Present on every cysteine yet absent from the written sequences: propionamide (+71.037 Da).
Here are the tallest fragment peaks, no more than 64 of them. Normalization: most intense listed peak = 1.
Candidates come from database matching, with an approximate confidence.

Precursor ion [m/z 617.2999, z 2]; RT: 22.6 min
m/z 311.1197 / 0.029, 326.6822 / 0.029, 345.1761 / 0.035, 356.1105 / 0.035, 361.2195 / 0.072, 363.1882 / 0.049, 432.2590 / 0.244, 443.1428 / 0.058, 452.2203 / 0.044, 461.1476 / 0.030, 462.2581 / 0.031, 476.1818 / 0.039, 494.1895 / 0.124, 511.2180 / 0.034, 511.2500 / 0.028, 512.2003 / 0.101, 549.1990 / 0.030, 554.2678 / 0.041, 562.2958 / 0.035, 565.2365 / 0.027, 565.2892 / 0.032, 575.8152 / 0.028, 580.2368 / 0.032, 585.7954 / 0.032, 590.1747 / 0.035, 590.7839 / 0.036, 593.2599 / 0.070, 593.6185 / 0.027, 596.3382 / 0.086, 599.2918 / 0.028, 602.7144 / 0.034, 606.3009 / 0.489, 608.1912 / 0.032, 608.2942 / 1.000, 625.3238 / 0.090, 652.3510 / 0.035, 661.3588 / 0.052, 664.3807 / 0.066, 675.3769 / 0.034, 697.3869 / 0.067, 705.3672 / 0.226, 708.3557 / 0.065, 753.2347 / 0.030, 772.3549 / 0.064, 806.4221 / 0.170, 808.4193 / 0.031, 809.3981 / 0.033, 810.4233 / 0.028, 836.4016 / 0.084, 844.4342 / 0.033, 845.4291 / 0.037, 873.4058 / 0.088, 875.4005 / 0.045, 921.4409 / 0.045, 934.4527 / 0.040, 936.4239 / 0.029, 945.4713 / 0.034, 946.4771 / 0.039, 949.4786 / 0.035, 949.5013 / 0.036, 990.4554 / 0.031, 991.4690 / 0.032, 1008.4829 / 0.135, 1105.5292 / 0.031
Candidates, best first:
1. QPSDTVCASVR (confidence 99%)
PTMs: only the fixed ones
Molecular formula: C49H84N16O19S
Precursor error: +2.7 ppm
Explained intensity: 55%
From protein: Lymphocyte antigen 6H (LY6H, O94772)
Location: 46-56
Species: Homo sapiens
Precursor neutral mass: 1232.585 Da
Specificity: one end was not made by the enzyme
Residues the ladder does not order: S9-R11
Peaks accounted for:
361.2195,y3
432.2590,y4
606.3009,y5
705.3672,y6
806.4221,y7
921.4409,y8
1008.4829,y9
1105.5292,y10
452.2203,y8-H2O++
990.4554,y9-H2O
991.4690,y9-NH3
511.2180,b5-H2O
512.2003,b5-NH3
608.2942,p-H2O++

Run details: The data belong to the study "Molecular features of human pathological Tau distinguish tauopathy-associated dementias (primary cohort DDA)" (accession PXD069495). The sample originates from Homo sapiens. Digested with trypsin. What were the spectra measured on? timsTOF Pro.